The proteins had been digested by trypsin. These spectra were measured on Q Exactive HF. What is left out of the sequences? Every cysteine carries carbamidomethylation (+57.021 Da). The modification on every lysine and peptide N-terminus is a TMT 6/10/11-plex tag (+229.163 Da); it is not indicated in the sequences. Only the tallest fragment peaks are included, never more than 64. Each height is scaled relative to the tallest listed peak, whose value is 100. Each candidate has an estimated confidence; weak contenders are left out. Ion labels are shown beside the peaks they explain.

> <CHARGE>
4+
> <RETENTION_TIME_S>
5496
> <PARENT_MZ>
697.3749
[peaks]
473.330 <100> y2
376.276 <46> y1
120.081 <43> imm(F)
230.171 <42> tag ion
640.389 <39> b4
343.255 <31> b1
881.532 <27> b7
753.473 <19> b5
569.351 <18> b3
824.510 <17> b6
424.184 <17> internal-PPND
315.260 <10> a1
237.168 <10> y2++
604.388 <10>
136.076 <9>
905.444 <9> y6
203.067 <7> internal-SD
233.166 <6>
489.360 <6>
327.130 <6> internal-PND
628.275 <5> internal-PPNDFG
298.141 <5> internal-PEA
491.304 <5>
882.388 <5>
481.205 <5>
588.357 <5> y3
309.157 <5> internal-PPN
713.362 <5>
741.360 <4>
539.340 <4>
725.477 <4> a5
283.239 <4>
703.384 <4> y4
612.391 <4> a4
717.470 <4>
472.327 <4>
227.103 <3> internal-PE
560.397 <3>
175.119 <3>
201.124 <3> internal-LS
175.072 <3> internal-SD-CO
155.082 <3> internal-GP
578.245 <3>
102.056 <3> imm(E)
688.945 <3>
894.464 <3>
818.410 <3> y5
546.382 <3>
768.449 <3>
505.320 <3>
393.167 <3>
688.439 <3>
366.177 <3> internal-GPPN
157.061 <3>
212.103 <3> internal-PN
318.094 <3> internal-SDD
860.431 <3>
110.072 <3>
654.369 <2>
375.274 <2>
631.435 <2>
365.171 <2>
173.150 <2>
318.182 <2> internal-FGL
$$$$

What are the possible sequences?
IPEALAGPPNDFGLFLSDDDPK
Posterior probability: 0.99